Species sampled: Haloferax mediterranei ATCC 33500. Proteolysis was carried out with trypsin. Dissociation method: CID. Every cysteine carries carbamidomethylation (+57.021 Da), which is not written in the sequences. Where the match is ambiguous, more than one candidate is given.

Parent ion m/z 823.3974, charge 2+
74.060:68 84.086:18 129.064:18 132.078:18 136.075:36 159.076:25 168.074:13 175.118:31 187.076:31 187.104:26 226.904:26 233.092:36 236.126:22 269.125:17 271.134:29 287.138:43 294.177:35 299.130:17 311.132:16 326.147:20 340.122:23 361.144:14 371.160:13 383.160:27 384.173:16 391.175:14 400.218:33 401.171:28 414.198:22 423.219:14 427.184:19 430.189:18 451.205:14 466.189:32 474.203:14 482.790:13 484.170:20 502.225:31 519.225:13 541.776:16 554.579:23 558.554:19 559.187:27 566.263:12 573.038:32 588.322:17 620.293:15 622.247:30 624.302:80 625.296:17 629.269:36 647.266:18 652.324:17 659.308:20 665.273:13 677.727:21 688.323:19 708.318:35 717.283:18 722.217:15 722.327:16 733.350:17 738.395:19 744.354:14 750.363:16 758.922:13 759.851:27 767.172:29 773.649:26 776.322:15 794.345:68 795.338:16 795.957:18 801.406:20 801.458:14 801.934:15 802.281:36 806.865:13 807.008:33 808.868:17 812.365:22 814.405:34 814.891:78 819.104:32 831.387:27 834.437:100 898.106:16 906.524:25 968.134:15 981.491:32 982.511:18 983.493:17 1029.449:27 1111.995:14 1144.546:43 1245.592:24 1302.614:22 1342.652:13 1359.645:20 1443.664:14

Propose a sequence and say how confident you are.
AGGTGGTYFPLSNEFK
Estimated probability: 99%

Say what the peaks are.
834.437 [y7]; 624.302 [y5]; 814.891 [p-NH3++]; 74.060 [imm T]; 794.345 [b9-H2O]; 287.138 [b4]; 1144.546 [y9]; 136.075 [imm Y]; 294.177 [y2]; 814.405 [p-H2O++]; 981.491 [y8]; 502.225 [b7]; 401.171 [b6]; 383.160 [b6-H2O]; 1245.592 [y10]; 1302.614 [y11]; 812.365 [b9]; 326.147 [b5-H2O]; 1359.645 [y12]; 688.323 [int PLSNEF]; 647.266 [b8-H2O]; 129.064 [b2]; 269.125 [b4-H2O]; 750.363 [y14-H2O++]; 722.327 [y13-NH3++]; 423.219 [y3]; 1443.664 [y13-NH3]; 168.074 [b3-H2O]; 1342.652 [y12-NH3]; 665.273 [b8]